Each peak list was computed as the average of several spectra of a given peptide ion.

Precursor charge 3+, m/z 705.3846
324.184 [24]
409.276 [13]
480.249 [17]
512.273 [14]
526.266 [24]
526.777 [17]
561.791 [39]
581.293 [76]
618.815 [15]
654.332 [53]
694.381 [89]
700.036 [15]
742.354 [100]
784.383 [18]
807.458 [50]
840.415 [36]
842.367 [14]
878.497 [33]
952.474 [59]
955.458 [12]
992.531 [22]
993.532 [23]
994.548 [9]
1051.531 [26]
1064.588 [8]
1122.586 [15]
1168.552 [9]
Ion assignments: y4 480.25; y5 581.29; y6 694.38; y7 807.46; y8 878.50; y9 992.53; b7 784.38; b9 952.47; b10 1051.53; b10^2+ 526.27; b11 1122.59; b11^2+ 561.79; b12^2+ 618.82; b13^2+ 654.33; b3-H2O 324.18; b10^2+ isotope 526.78; y9 isotope 993.53; y9 2nd isotope 994.55
Best hit: DLLHGFTPAVANALLTAYAR, probability 0.90
Chemical formula: C97H152N26O27 | Calculated mass: 2113.1320 Da | Explained intensity: 73% | Bond coverage: 9 of 19 | Residues the ladder does not order: D1-T7, P8-A9, A17-R20

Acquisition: Material from Zea mays was analysed. Fragmented by CID.